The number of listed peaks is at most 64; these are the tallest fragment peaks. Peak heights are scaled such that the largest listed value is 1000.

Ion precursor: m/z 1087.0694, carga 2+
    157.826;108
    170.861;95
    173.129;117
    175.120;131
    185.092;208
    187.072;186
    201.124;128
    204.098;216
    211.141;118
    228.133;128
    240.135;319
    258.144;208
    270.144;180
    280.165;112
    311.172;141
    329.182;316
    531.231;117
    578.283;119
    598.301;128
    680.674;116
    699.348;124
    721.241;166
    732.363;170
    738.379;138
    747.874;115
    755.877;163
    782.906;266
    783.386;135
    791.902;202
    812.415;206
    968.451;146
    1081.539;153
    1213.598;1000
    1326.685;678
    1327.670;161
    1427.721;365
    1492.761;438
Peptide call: FM[Oxidation]VHPAISSINLTTALGSLAN
Estimated probability: 0.90
Molecular formula: C96H157N25O30S
Calculated mass: 2172.1249 Da
Error: -0.3 ppm
Bonds covered: 6 of 20
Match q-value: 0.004
From protein: Symplekin (SYMPK, Q92797)
Protein's organism: Homo sapiens
Observed mass: 2172.124 Da
Cleavage: one end was not made by the enzyme
Stretches of unproven order: F1-H4, P5-I7, S8-N11, T14-L19, A20-N21
Fragment matches:
b11: 1213.60
b12: 1326.69
b13: 1427.72
int. LGS-H2O: 240.14
int. NLT: 329.18
y2: 204.10
int. LGS: 258.14
b7: 812.42
b15-NH3²⁺: 791.90
y2-NH3: 187.07
b14-H2O²⁺: 755.88
b10-H2O: 1081.54
b9-H2O: 968.45
int. NLT-H2O: 311.17
int. IS: 201.12
int. IN: 228.13
b11-H2O²⁺: 598.30
int. IS-CO: 173.13
b4: 531.23

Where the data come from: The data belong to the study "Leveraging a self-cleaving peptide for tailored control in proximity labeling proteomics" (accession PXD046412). The sample material stems from Homo sapiens. Recorded for this sample: material: cells; extract: streptavidin pull-down of biotinylated proteins. Protein cleavage by trypsin. Run on Q Exactive HF. Charge deconvolution was applied to those fragments whose charge was readable.